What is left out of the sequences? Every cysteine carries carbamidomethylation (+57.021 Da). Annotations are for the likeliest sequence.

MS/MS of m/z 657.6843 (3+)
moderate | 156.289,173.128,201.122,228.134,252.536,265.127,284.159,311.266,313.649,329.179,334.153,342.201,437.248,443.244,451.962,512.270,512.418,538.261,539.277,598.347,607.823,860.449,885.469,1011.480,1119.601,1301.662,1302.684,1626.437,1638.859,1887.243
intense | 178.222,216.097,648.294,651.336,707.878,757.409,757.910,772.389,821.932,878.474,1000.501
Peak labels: y6 772.389, y7 +L 885.469, y7(2+) 443.244, y8 +D 1000.501, y10(2+) +TL 607.823, y11 +S 1301.662, y11(2+) 651.336, y12(2+) +L 707.878, y14(2+) +EV 821.932, y15(2+) +L 878.474, b2 +TN 216.097, b3 +L 329.179, b7 757.409, b5-H2O 539.277, internal LS-CO 173.128, internal LS 201.122, internal NL 228.134, internal LEV 342.201
Sequence: TNLEVLSTLDLPDEQRK
Match confidence: 0.99
Elemental formula: C84H143N23O31 | Calculated monoisotopic mass: 1970.0320 Da | Precursor error: -0.5 ppm | Backbone bonds with an ion: 8 of 16 | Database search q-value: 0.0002 | Protein: histidine kinase (MSMEG_5663, A0R408) | Organism: Mycolicibacterium smegmatis | Neutral mass: 1970.031 Da | Residues whose order the peaks leave open: T1-N2, E4-V5, T8-L9, P12-K17

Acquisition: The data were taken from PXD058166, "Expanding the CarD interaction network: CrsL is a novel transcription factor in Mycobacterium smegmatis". Biological source: Mycolicibacterium smegmatis. Anti-FLAG M2 resin immunoprecipitation from lysates, elution with 3x FLAG peptide, tryptic digestion; nanoLC on Acclaim PepMap100 50 cm column coupled to Orbitrap Fusion Lumos, label-free. Recorded for this sample: material: cells; genotype: wild type (untagged); time: stationary phase (24 h); medium: Middlebrook 7H9 with 0.2% glycerol and 0.05% Tween 80; extract: anti-FLAG immunoprecipitation eluate. The peptides come from proteins digested with trypsin. Instrument and fragmentation method: Orbitrap Fusion Lumos, HCD.